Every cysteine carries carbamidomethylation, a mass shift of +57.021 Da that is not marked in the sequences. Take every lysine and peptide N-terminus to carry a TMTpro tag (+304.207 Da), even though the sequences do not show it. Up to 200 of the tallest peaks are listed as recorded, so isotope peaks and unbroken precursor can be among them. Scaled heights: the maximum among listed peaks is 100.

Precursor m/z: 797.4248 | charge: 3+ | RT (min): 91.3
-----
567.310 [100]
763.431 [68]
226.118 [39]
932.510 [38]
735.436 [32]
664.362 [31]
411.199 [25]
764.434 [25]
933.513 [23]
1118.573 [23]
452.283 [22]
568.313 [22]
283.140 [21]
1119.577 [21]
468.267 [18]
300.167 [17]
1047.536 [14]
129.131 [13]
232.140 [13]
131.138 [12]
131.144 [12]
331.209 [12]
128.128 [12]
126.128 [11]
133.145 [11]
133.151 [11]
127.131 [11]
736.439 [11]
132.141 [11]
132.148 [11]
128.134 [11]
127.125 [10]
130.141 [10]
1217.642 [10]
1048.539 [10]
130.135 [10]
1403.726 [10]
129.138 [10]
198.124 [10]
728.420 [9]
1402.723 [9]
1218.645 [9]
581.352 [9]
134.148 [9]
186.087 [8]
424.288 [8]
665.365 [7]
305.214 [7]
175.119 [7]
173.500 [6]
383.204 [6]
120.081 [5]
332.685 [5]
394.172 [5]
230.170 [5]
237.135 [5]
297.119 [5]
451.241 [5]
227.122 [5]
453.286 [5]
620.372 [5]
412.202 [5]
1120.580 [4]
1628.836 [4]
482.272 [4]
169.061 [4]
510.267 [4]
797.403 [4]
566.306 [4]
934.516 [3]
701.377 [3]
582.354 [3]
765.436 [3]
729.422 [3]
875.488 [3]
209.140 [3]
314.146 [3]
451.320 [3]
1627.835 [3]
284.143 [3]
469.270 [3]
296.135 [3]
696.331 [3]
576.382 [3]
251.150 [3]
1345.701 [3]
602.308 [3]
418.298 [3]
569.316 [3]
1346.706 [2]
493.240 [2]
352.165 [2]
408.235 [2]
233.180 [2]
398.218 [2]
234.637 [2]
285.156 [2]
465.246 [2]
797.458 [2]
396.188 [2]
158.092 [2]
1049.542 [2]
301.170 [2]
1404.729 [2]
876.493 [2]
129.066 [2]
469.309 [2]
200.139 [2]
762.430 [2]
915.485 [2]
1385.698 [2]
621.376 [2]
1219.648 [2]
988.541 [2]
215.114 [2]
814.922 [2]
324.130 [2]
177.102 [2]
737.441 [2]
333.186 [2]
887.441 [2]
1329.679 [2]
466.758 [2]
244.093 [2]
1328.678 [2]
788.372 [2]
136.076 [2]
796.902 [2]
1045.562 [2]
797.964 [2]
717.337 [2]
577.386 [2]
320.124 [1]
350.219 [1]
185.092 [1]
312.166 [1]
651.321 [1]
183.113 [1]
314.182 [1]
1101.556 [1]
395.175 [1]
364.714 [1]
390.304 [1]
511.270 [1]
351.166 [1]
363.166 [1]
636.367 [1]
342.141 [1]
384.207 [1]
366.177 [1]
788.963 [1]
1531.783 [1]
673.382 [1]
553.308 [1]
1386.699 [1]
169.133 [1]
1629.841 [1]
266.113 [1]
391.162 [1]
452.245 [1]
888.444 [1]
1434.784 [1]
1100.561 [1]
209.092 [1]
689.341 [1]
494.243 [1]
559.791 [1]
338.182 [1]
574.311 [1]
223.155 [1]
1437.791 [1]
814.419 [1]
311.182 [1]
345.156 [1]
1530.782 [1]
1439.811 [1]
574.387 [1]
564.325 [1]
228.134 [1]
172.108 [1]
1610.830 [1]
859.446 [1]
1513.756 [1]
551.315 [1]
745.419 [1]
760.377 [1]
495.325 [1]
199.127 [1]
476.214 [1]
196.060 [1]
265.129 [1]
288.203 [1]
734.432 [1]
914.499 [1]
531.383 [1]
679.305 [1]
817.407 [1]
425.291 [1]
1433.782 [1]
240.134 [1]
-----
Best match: FDPVPQGQVADGFFLHVGR 0.99
Elemental formula: C105[13C]7H165N27[15N]2O29 | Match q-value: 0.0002
Matched peaks: 120.081 = Imm-F, 126.128 = tag reporter, 127.125 = tag reporter, 127.131 = tag reporter, 128.128 = tag reporter, 128.134 = tag reporter, 129.131 = tag reporter, 129.138 = tag reporter, 130.135 = tag reporter, 130.141 = tag reporter, 131.138 = tag reporter, 131.144 = tag reporter, 132.141 = tag reporter, 132.148 = tag reporter, 133.145 = tag reporter, 133.151 = tag reporter, 134.148 = tag reporter, 158.092 = y1-17, 175.119 = y1, 186.087 = QG internal, 198.124 = PQ-28 internal, 199.127 = PQ-28 internal+i, 200.139 = QV-28 internal, 209.140 = HV-28 internal, 215.114 = y2-17, 223.155 = LH-28 internal, 226.118 = PQ internal, 227.122 = PQ internal+i, 228.134 = QV internal, 232.140 = y2, 234.637 = y4(2+), 237.135 = HV internal, 244.093 = ADG internal, 251.150 = LH internal, 283.140 = PQG internal, 284.143 = PQG internal+i, 285.156 = GQV internal, 305.214 = tag ion, 314.146 = QGQ internal, 314.182 = y3-17, 320.124 = DGF internal, 331.209 = y3, 350.219 = LHV internal, 352.165 = GFF internal, 364.714 = y6(2+), 391.162 = ADGF internal, 398.218 = FLH internal, 411.199 = PQGQ internal, 412.202 = PQGQ internal+i, 424.288 = a1, 425.291 = a1+i, 451.241 = y4-17, 452.245 = y4-17+i, 452.283 = b1, 453.286 = b1+i, 465.246 = GFFL internal, 466.758 = y8(2+), 468.267 = y4, 469.270 = y4+i, 510.267 = PQGQV internal, 511.270 = PQGQV internal+i, 559.791 = y10(2+), 564.325 = y5-17, 567.310 = b2, 568.313 = b2+i, 569.316 = b2+2i, 581.352 = y5, 582.354 = y5+i, 636.367 = a3, 664.362 = b3, 665.365 = b3+i, 728.420 = y6, 729.422 = y6+i, 735.436 = a4, 736.439 = a4+i, 737.441 = a4+2i, 745.419 = b4-18, 763.431 = b4, 764.434 = b4+i, 765.436 = b4+2i, 814.419 = y15(2+), 814.922 = y15(2+)+i, 875.488 = y7, 876.493 = y7+i, 915.485 = y8-17, 932.510 = y8, 933.513 = y8+i, 934.516 = y8+2i, 988.541 = b6, 1045.562 = b7, 1047.536 = y9, 1048.539 = y9+i, 1049.542 = y9+2i, 1100.561 = y10-18, 1101.556 = y10-17, 1118.573 = y10, 1119.577 = y10+i, 1120.580 = y10+2i, 1217.642 = y11, 1218.645 = y11+i, 1219.648 = y11+2i, 1328.678 = y12-17, 1329.679 = y12-17+i, 1345.701 = y12, 1346.706 = y12+i, 1385.698 = y13-17, 1386.699 = y13-17+i, 1402.723 = y13, 1403.726 = y13+i, 1404.729 = y13+2i, 1513.756 = y14-17, 1530.782 = y14, 1531.783 = y14+i, 1627.835 = y15, 1628.836 = y15+i, 1629.841 = y15+2i

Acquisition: The sample comes from Rattus norvegicus. Sample details: material: whole brain. Proteins were subjected to digestion with trypsin. Instrument: Orbitrap Fusion; fragmentation: HCD.